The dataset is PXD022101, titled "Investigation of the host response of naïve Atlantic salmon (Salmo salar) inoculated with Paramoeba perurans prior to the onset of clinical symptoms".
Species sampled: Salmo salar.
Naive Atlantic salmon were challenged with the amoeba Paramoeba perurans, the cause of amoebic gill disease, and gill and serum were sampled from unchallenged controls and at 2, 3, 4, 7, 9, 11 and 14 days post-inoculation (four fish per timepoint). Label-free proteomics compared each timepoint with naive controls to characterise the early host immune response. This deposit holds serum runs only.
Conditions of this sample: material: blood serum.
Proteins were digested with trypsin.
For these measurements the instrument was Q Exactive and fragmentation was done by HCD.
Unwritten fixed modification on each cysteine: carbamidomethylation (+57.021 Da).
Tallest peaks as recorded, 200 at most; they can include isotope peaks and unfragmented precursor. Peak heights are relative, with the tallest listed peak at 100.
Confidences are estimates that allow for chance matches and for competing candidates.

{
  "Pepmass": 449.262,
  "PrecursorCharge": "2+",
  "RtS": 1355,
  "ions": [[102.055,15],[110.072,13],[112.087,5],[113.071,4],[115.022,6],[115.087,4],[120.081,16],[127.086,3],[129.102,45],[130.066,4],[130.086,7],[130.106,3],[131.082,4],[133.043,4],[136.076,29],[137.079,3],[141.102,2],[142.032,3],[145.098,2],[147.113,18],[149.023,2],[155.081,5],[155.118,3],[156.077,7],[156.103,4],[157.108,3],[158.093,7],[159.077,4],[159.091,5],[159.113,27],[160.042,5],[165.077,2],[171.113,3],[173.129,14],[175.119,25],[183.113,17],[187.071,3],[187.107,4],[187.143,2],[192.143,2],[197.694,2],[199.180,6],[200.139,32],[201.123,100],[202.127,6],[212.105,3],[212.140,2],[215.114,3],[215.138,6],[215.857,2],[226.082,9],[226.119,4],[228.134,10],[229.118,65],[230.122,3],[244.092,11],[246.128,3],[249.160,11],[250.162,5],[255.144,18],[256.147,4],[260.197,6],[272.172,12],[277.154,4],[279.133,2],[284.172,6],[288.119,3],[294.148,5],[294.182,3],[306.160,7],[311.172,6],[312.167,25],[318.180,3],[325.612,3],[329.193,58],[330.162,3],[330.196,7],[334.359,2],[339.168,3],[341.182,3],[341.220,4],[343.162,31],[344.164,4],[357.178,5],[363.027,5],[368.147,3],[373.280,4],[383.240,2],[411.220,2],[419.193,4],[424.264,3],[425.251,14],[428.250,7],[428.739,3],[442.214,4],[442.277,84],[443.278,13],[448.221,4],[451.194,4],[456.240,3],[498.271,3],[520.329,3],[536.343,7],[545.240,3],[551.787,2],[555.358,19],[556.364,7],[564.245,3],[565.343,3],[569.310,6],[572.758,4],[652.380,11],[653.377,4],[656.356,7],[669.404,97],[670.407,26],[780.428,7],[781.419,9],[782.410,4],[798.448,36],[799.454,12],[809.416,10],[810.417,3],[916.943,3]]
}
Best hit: VENILGPR - 99%
Cleavages seen: 7 of 7; Protein: Collagen alpha-1(XXII) chain isoform X1 (LOC106570233, A0A1S3M3L4); Position in protein: 257-264; Protein's organism: Salmo salar; Neutral mass: 896.509 Da; Stretches of unproven order: none
Peak assignments:
m/z 102.055: imm E
m/z 112.087: imm R-NH3
m/z 127.086: int. GP-CO
m/z 155.081: int. GP
m/z 157.108: y1-H2O
m/z 158.093: y1-NH3
m/z 171.113: int. LG
m/z 175.119: y1
m/z 200.139: int. NI-CO
m/z 201.123: a2
m/z 202.127: a2 13C
m/z 226.082: int. EN-H2O
m/z 228.134: int. NI
m/z 229.118: b2
m/z 230.122: b2 13C
m/z 244.092: int. EN
m/z 255.144: y2-NH3
m/z 256.147: y2-NH3 13C
m/z 272.172: y2
m/z 312.167: y3-NH3
m/z 329.193: y3
m/z 330.196: y3 13C
m/z 339.168: int. ENI-H2O
m/z 341.220: int. NIL
m/z 343.162: b3
m/z 344.164: b3 13C
m/z 357.178: int. ENI
m/z 424.264: y4-H2O
m/z 425.251: y4-NH3
m/z 442.277: y4
m/z 443.278: y4 13C
m/z 555.358: y5
m/z 556.364: y5 13C
m/z 652.380: y6-NH3
m/z 653.377: y6-NH3 13C
m/z 669.404: y6
m/z 670.407: y6 13C
m/z 781.419: y7-NH3
m/z 798.448: y7
m/z 799.454: y7 13C